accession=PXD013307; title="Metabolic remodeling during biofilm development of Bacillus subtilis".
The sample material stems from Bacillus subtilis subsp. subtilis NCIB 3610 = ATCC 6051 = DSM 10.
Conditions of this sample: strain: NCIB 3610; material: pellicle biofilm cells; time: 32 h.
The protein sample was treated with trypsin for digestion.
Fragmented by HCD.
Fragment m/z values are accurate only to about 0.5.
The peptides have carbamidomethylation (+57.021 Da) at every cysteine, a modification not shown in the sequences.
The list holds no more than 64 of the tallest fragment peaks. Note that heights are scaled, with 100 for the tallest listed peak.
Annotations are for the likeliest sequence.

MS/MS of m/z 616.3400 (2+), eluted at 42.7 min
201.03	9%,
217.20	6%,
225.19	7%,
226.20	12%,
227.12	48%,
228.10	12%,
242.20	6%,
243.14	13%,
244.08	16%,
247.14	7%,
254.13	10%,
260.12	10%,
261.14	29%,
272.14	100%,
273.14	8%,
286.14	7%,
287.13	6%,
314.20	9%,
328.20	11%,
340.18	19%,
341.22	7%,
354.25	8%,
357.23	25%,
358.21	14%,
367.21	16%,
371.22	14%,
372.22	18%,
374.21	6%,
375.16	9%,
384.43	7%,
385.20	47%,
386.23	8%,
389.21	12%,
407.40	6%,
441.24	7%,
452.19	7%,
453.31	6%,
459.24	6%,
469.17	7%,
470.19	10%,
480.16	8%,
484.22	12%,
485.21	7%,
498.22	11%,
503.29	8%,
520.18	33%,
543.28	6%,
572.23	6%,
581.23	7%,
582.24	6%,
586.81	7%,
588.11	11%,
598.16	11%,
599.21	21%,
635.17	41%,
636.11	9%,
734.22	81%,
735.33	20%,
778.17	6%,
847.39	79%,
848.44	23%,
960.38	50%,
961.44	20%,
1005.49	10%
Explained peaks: y2-H2O (243.14); a3 or y2-NH3 (244.08); b3-H2O (254.13); y2 (261.14); b3 (272.14); a4 (357.23); b4-H2O (367.21); y3-H2O (371.22); y3-NH3 (372.22); b4 (385.20); b4 M+1 (386.23); y3 (389.21); b5 (498.22); y4 (520.18); y5 (635.17); y5 M+1 (636.11); y6 (734.22); y6 M+1 (735.33); y7 (847.39); y7 M+1 (848.44); y8 (960.38); y8 M+1 (961.44)
Proposed peptide: SAILLVDMQNK
P(correct): 0.99
Mass error: +1.0 ppm | Explained intensity: 63% | Backbone bonds with an ion: 7 of 10 | Species: Bacillus subtilis | Order not fixed by the main ion series: S1-I3, N10-K11